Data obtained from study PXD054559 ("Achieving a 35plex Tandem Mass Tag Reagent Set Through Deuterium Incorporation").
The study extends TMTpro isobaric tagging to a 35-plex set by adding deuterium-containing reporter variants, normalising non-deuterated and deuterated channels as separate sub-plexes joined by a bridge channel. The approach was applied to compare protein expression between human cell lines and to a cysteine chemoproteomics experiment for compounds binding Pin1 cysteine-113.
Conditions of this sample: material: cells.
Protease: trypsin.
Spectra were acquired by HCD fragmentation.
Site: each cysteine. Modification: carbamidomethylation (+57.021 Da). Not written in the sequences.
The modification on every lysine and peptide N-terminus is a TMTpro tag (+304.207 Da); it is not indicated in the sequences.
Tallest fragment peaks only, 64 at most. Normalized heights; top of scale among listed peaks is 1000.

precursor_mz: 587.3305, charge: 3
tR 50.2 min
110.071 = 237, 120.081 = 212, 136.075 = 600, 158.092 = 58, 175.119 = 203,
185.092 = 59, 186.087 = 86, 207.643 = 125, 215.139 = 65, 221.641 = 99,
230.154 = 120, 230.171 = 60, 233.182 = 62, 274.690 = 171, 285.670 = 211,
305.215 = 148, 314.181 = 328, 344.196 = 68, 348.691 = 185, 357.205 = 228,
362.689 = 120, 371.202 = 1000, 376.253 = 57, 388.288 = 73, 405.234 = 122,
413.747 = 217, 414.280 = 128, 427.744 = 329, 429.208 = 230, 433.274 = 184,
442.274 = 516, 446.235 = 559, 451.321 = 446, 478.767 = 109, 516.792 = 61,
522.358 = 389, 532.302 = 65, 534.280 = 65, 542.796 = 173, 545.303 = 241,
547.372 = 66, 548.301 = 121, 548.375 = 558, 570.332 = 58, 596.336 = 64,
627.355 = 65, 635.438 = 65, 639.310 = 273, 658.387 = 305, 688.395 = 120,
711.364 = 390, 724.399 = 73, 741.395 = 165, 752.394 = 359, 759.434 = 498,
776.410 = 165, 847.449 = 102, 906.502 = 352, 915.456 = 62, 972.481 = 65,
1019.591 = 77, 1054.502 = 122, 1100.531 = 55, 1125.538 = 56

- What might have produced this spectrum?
  HQGNLFTLVPSSR (prob. 99%)

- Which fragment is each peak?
  110.07 (Imm-H); 120.08 (Imm-F); 158.09 (y1-NH3); 175.12 (y1); 185.09 (internal PS); 186.09 (internal QG); 215.14 (internal TL); 221.64 (b1^2); 285.67 (b2^2); 305.22 (intact tag); 314.18 (b3^2); 362.69 (b4-NH3^2); 371.20 (b4^2); 414.28 (a1); 427.74 (b5^2); 429.21 (y4-NH3); 442.27 (b1); 446.24 (y4); 542.80 (b7-H2O^2); 545.30 (y5); 570.33 (b2); 627.36 (b3); 658.39 (y6); 741.40 (b4); 759.43 (y7); 906.50 (y8); 1019.59 (y9)

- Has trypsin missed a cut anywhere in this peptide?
  Count: 0.

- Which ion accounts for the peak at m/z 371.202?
  That's b4^2 at m/z 371.202, in other words the first 4 residues (HQGN), charge 2+.

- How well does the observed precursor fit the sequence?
  Referenced to the computed m/z of 587.3307, the error is -0.3 ppm.

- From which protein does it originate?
  Mitogen-activated protein kinase kinase kinase 3 (MAP3K3, Q99759), residues 301 to 313.